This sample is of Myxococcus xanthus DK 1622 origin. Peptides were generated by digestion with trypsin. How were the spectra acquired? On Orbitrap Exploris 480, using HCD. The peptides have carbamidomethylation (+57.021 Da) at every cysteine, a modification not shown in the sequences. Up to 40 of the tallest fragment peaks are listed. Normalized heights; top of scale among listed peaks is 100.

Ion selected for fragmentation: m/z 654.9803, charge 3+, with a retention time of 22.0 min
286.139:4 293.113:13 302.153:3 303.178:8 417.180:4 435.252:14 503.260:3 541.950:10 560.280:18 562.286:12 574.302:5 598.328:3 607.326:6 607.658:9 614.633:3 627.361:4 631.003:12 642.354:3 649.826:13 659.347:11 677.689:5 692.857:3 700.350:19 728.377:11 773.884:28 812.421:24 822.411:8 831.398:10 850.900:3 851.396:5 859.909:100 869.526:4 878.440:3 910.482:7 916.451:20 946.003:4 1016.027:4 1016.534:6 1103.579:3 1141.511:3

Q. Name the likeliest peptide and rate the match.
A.
#1 MLGDFTGQEDARPLEQR (confidence 99%)

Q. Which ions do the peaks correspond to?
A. 286.139 [int(LGD)]; 302.153 [b3+]; 303.178 [y2+]; 417.180 [b4+]; 435.252 [y7++]; 642.354 [y5+]; 649.826 [y11++]; 700.350 [y12++]; 773.884 [y13++]; 831.398 [y14++]; 850.900 [y15-H2O++]; 851.396 [y15-NH3++]; 859.909 [y15++]; 916.451 [y16++]

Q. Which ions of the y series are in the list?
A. y2, y5, y7, y11, y12, y13, y14, y15 and y16.